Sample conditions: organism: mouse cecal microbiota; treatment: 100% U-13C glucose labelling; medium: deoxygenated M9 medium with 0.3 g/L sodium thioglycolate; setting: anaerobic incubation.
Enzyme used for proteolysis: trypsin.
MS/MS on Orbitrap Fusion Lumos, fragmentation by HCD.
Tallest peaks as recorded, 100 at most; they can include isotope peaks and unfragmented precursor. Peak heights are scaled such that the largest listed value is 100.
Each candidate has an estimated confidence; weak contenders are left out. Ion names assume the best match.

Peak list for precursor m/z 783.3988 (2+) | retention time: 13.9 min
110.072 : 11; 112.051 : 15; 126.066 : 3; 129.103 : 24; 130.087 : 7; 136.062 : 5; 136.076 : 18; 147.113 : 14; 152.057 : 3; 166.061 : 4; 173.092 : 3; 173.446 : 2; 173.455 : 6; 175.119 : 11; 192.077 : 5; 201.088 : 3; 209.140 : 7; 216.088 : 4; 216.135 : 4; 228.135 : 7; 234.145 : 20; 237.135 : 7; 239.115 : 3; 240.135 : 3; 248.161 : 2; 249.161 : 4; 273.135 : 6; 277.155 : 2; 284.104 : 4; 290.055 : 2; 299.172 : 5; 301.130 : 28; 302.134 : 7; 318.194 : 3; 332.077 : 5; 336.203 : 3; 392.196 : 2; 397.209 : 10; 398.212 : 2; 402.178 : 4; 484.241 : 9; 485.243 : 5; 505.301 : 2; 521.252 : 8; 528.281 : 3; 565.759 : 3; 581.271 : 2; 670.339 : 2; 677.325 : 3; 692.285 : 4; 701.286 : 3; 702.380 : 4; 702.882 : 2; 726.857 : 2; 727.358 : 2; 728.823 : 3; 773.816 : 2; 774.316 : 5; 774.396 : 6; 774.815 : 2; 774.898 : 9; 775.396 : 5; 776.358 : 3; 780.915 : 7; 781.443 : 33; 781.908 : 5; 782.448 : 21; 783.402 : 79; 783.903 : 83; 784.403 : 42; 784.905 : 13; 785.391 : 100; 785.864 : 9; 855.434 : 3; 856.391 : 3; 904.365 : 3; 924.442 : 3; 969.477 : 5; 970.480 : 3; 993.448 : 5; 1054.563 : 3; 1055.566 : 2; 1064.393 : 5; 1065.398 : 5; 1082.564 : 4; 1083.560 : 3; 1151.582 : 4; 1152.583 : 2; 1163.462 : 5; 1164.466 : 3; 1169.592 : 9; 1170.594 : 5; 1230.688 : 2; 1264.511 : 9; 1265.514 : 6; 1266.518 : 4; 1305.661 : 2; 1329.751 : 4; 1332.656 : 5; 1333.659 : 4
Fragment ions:
783.903 prec++ isotope
783.402 prec++
784.403 prec++ 2nd isotope
129.103 y1-H2O
234.145 y2
136.076 immonium Y
147.113 y1
784.905 prec++ 3rd isotope
397.209 y3
1169.592 b11
484.241 y4
774.898 prec-H2O++ isotope
228.135 b2
130.087 y1-NH3
774.396 prec-H2O++
1332.656 b12
969.477 b9
775.396 prec-H2O++ 2nd isotope
1170.594 b11 isotope
299.172 b3
485.243 y4 isotope
1333.659 b12 isotope
1082.564 b10
216.135 y2-H2O
1151.582 b11-H2O
855.434 b8
970.480 b9 isotope
1054.563 a10
1083.560 b10 isotope
1152.583 b11-H2O isotope
726.857 y13++
1055.566 a10 isotope
398.212 y3 isotope
727.358 y13++ isotope
Interpretation: INAAARQ[Deamidated]ENLSYSK (very likely, 90%)
Chemical formula: C66H108N20O24 | Theoretical neutral mass: 1564.7845 Da | Precursor mass error: -0.9 ppm | Intensity explained: 48% | Bonds covered: 9 of 13 | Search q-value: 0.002